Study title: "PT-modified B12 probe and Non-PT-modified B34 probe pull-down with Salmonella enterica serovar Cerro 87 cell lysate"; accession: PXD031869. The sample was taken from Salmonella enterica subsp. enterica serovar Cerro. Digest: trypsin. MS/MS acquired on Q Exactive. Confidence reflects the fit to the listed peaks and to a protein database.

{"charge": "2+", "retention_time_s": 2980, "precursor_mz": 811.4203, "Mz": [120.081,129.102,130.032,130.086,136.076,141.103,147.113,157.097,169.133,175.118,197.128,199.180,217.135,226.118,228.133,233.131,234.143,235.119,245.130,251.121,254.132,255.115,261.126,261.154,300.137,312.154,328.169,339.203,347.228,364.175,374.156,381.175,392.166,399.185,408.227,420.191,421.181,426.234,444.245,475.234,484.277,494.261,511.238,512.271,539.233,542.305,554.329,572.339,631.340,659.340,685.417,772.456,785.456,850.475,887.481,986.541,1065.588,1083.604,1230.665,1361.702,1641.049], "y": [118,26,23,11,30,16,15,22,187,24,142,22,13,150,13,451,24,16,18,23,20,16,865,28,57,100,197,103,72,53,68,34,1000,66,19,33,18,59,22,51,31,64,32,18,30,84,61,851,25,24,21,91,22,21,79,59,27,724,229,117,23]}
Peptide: M[+15.9949]LMFPVDSLPQLSK
Probability: 99%
Competing matches: none
Modifications: oxidation on M1
Calculated monoisotopic mass: 1620.8255 Da
Precursor error: +0.3 ppm
Neutral mass: 1620.826 Da
Stretches of unproven order: M1-L2, P10-Q11
Matched peaks: imm. F at 120.081 | y1-H2O at 129.102 | y1-NH3 at 130.086 | y1 at 147.113 | b2-CH4SO at 197.128 | internal LM-CO at 217.135 | internal PQ at 226.118 | a2 at 233.131 | y2 at 234.143 | internal LM at 245.130 | b2 at 261.126 | internal PVD at 312.154 | b3-CH4SO at 328.169 | internal LPQ at 339.203 | y3 at 347.228 | a3 at 364.175 | b3-H2O at 374.156 | b3 at 392.166 | internal PVDS at 399.185 | internal SLPQ at 426.234 | y8++ at 444.245 | b4-CH4SO at 475.234 | a4 at 511.238 | internal PVDSL at 512.271 | b4 at 539.233 | y10++ at 542.305 | y5-H2O at 554.329 | y5 at 572.339 | y6 at 685.417 | y7 at 772.456 | y8 at 887.481 | y9 at 986.541 | y10-H2O at 1065.588 | y10 at 1083.604 | y11 at 1230.665 | y12 at 1361.702